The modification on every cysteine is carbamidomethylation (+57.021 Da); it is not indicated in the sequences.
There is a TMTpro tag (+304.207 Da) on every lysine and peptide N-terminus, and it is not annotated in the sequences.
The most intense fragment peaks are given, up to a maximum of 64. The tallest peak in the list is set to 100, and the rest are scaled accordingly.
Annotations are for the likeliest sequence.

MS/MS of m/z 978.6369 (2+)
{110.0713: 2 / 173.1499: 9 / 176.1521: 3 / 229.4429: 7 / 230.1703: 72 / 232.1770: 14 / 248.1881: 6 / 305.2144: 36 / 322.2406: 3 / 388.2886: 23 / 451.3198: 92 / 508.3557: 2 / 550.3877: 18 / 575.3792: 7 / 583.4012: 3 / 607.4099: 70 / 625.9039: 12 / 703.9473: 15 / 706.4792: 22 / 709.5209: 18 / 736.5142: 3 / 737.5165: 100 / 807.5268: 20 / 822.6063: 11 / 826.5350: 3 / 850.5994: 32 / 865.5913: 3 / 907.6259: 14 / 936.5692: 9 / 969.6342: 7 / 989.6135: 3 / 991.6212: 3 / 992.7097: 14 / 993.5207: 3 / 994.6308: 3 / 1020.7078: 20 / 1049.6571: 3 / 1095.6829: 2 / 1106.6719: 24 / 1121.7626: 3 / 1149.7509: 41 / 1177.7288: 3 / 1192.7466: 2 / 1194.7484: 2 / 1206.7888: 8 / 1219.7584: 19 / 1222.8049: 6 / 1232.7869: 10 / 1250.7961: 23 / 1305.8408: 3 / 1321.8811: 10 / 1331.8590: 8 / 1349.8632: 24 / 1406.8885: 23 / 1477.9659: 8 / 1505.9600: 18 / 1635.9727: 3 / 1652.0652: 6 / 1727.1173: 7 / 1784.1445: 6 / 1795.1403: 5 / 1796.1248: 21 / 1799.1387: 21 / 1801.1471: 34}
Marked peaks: y1 +K (451.3198) | y2 +V (550.3877) | y3 +G (607.4099) | y4 +V (706.4792) | y5 +T (807.5268) | y6 +E (936.5692) | y7 +L (1049.6571) | y8 +G (1106.6719) | y9 +I (1219.7584) | b1 +K (737.5165) | b2 +I (850.5994) | b3 +G (907.6259) | b4 +L (1020.7078) | b5 +E (1149.7509) | b5(2+) (575.3792) | b6 +T (1250.7961) | b6(2+) (625.9039) | b7 +V (1349.8632) | b8 +G (1406.8885) | b8(2+) (703.9473) | b9 +V (1505.9600) | b6-18 (1232.7869) | b7-18 (1331.8590) | a1 (709.5209) | a2 (822.6063) | a4 (992.7097) | a6 (1222.8049) | a9 (1477.9659) | parent-18(2+) (969.6342) | intact tag (305.2144)
Top candidate: KIGLETVGVK
Confidence: 99%
Chemical formula: C71[13C]21H161N15[15N]6O23
Calculated monoisotopic mass: 1955.2601 Da
Share of listed intensity explained: 71%
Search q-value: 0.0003
Species: Homo sapiens
Order taken from the database: none

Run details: Sample origin: Homo sapiens. Conditions of this sample: strain: HepaRG. Proteins were cut into peptides with trypsin.